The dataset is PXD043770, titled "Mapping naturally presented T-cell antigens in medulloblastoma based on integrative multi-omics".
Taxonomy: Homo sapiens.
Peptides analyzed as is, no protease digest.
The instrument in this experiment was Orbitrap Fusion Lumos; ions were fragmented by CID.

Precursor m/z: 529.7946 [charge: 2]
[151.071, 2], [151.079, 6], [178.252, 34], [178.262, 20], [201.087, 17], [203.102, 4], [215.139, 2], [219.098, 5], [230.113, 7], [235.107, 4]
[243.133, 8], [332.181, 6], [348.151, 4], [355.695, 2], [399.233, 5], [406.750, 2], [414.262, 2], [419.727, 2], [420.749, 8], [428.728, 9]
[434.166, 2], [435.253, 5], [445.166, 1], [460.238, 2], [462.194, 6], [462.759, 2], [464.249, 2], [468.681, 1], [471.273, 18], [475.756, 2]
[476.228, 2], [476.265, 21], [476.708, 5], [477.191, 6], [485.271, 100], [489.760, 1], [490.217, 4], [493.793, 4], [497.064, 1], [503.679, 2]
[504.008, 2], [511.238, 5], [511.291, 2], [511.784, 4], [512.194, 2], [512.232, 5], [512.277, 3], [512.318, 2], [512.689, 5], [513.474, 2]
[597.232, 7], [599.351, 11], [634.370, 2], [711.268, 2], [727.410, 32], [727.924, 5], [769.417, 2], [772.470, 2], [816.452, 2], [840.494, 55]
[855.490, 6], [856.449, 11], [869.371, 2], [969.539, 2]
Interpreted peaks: 201.087 -> y2-H2O, 215.139 -> a2, 219.098 -> y2, 243.133 -> b2, 332.181 -> y3, 355.695 -> b6-NH3^2, 399.233 -> b3, 420.749 -> b7^2, 460.238 -> y4, 464.249 -> y8-H2O^2, 476.265 -> b8-H2O^2, 485.271 -> b8^2, 599.351 -> b5, 727.410 -> b6, 816.452 -> y7, 840.494 -> b7, 969.539 -> b8
Proposed peptide: IERTVQIEA
Estimated confidence: high, 99%
Modifications: none
Calculated monoisotopic mass: 1057.5768 Da
Backbone bonds with an ion: 6 of 8
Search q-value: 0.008
Precursor neutral mass: 1057.575 Da
Stretches of unproven order: I1-E2, T4-V5